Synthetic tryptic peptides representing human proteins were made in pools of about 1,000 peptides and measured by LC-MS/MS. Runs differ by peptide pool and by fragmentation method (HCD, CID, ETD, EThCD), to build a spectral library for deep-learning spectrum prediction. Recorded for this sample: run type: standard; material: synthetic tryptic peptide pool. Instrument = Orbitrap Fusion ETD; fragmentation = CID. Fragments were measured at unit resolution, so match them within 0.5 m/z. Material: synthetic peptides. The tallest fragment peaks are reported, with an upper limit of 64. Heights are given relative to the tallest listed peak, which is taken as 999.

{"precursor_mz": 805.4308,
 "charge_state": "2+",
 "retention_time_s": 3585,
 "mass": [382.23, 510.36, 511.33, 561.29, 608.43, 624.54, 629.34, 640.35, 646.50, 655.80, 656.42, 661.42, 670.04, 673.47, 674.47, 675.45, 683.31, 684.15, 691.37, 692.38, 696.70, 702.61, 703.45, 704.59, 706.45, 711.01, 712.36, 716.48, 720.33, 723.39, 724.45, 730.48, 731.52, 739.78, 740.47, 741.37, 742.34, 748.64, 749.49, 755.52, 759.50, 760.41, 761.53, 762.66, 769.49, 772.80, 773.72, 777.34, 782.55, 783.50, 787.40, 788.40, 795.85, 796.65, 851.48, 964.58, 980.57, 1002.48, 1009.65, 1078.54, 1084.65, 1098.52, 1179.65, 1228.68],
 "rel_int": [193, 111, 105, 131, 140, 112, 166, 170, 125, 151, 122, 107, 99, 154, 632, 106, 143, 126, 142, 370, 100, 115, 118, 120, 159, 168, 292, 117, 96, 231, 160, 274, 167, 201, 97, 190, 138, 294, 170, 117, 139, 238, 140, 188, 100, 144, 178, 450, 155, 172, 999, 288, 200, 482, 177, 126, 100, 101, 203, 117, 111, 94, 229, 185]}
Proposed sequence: ADIMTNLQDIIHLL
Match confidence: 99%
PTMs: none
Share of listed intensity explained: 30%
Measured neutral mass: 1608.847 Da
Specificity: one end was not made by the enzyme
Residues whose order the peaks leave open: A1-D2, H12-L14
Peak identities: [(674.47, "b12-H2O++"), (796.65, "p-H2O++"), (712.36, "y12++"), (723.39, "y6"), (1179.65, "y10"), (382.23, "y3"), (741.37, "b7-H2O"), (1228.68, "b11"), (851.48, "y7"), (629.34, "b6-NH3"), (655.80, "y11++"), (608.43, "y5"), (759.50, "b7"), (964.58, "y8"), (1078.54, "y9"), (1002.48, "b9"), (1098.52, "b10-NH3")]